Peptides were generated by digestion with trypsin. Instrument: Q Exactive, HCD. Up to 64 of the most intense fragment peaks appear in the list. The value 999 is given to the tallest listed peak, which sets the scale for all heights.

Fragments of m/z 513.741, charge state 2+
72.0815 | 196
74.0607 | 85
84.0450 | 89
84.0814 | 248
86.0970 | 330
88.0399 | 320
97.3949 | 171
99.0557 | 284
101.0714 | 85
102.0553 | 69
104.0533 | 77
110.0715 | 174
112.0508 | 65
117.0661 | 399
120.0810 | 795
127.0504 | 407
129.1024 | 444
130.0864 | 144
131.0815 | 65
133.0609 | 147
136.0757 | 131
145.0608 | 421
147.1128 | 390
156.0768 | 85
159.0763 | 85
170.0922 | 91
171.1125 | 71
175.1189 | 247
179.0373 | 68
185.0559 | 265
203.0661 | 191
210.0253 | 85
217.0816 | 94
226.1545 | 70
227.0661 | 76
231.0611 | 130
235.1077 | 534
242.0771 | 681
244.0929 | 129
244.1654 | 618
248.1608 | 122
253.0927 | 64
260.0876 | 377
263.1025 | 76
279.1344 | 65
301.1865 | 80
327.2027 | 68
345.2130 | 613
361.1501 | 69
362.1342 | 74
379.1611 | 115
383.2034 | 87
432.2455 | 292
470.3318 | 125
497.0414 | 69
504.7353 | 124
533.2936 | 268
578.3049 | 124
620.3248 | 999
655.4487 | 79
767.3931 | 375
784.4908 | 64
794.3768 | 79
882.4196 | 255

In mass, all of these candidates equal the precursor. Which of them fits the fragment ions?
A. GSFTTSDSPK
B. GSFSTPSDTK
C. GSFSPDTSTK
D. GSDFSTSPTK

D fits best. Count the b and y ions that match: 4 for A, 5 for B, 5 for C and 10 for D.

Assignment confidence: 0.99
Peak annotations:
y6+	620.3248
imm F	120.0810
b3-H2O+	242.0771
y3+	345.2130
internal FS	235.1077
y1-H2O+	129.1024
b2+	145.0608
b2-H2O+	127.0504
a2+	117.0661
y1+	147.1128
b3+	260.0876
y7+	767.3931
imm D	88.0399
y4+	432.2455
y5+	533.2936
internal SD-H2O	185.0559
y8+	882.4196
imm K-NH3	84.0814
internal SD	203.0661
y1-NH3+	130.0864
p-H2O++	504.7353
y2+	248.1608
imm T	74.0607
internal DF	263.1025
y3-H2O+	327.2027